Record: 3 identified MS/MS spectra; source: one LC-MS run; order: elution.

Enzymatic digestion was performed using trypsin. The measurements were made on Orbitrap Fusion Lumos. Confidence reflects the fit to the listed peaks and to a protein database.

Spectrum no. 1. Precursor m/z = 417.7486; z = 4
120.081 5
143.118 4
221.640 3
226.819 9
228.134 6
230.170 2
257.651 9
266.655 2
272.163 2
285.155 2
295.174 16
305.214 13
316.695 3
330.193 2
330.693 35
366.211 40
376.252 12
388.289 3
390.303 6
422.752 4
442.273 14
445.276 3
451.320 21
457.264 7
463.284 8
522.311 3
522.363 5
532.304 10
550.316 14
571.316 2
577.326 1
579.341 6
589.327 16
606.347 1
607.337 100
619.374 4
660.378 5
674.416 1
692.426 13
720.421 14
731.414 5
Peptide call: (tmtpro)-HFAALSTNAK(tmtpro)
Match confidence: 0.99
Also possible: none in contention
Mods: a TMTpro tag on the N-terminus and a TMTpro tag on K10
Intensity explained: 43%
Peak identities: imm. F at 120.081; b1^2 at 221.640; b2^2 at 295.174; intact tag at 305.214; b3^2 at 330.693; b4^2 at 366.211; b5^2 at 422.752; b1 at 442.273; y1 at 451.320; b6-H2O^2 at 457.264; y3-NH3 at 619.374; b3 at 660.378; y4-NH3 at 720.421; b4 at 731.414

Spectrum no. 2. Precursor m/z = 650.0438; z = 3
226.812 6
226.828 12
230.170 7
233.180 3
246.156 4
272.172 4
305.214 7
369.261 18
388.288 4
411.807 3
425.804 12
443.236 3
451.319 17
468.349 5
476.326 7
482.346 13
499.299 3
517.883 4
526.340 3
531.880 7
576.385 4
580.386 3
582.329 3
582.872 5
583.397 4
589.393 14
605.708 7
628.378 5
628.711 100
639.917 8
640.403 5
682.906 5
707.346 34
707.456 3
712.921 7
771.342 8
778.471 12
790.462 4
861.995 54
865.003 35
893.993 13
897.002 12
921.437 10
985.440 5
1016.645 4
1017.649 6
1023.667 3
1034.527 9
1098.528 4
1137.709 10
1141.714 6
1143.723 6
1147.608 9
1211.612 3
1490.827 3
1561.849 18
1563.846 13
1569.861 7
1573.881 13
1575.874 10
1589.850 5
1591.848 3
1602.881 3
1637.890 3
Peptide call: (tmtpro)-K(tmtpro)IIVDTYGGM(ox)AR
Match confidence: 0.99
Also possible: none in contention
Mods: a TMTpro tag on the N-terminus, a TMTpro tag on K1 and oxidation on M10
Intensity explained: 44%
Peak identities: y2 at 246.156; intact tag at 305.214; b1^2 at 369.261; b2^2 at 425.804; y5-CH4SO at 443.236; b3^2 at 482.346; b4^2 at 531.880; b5-H2O^2 at 580.386; b5^2 at 589.393; prec-CH4SO^3 at 628.711; b6^2 at 639.917; y7-CH4SO at 707.346; y7 at 771.342; b9^2 at 778.471; y9-CH4SO at 921.437; y9 at 985.440; y10-CH4SO at 1034.527; y10 at 1098.528; y11-CH4SO at 1147.608; y11 at 1211.612

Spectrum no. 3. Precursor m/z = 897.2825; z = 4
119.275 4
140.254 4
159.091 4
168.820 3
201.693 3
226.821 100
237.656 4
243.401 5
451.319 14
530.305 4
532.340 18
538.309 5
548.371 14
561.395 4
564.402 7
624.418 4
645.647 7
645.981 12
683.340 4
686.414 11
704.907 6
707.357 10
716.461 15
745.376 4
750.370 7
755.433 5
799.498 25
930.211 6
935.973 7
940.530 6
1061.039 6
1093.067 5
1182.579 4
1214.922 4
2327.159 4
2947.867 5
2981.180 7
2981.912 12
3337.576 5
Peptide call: (tmtpro)-AGVPGIPPNSTLVFDVELLDVK(tmtpro)PAPK(tmtpro)
Match confidence: 0.90
Also possible: none in contention
Mods: a TMTpro tag on the N-terminus, a TMTpro tag on K22 and a TMTpro tag on K26
Intensity explained: 27%
Peak identities: y1 at 451.319; b3 at 532.340; y2 at 548.371; y6^2 at 624.418; b5 at 686.414; y4 at 716.461; b6 at 799.498